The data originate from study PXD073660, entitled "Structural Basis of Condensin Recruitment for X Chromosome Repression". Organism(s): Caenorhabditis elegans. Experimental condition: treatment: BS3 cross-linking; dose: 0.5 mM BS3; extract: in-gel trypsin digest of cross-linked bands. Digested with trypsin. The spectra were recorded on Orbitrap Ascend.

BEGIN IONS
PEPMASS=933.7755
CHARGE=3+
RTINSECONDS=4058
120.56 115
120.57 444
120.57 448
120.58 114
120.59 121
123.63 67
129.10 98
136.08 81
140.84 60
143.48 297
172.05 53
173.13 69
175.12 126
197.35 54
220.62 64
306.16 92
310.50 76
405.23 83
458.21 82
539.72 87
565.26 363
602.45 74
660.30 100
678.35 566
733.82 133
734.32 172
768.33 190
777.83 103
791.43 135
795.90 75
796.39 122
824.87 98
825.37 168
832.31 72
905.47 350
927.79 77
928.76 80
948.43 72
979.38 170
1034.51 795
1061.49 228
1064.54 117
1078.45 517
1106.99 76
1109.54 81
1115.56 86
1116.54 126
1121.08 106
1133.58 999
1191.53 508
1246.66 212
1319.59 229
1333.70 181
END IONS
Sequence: ADYEDHTFVLQM[Oxidation]SIVENIIC[Carbamidomethyl]VMR
ID confidence: firm, 99%
PTMs: oxidation on M12 and carbamidomethylation on C20
Formula: C121H191N31O39S3
Calculated mass: 2798.3078 Da
Precursor mass error: -1.1 ppm
Bonds covered: 16 of 22
Protein: Condensin complex subunit capg-1 (capg-1, G5EFJ4)
Position in protein: 561-583
Taxon: Caenorhabditis elegans
Neutral mass: 2798.305 Da
Order not shown by the fragments: A1-T7
Explained peaks: Imm-Y (136.08) | y1 (175.12) | y2 (306.16) | y3 (405.23) | b9(2+) (539.72) | y4 (565.26) | b11(2+) (660.30) | y5 (678.35) | b12(2+) (733.82) | b12(2+) M+1 (734.32) | b13-H2O(2+) (768.33) | y6 (791.43) | y13-H2O(2+) (795.90) | y13-NH3(2+) (796.39) | b14-H2O(2+) (824.87) | b14-H2O(2+) M+1 (825.37) | b7 (832.31) | y7 (905.47) | b8 (979.38) | y8 (1034.51) | b18(2+) (1061.49) | b9 (1078.45) | y9-H2O (1115.56) | y9-NH3 (1116.54) | y9 (1133.58) | b10 (1191.53) | y10 (1246.66) | b11 (1319.59) | y11 (1333.70)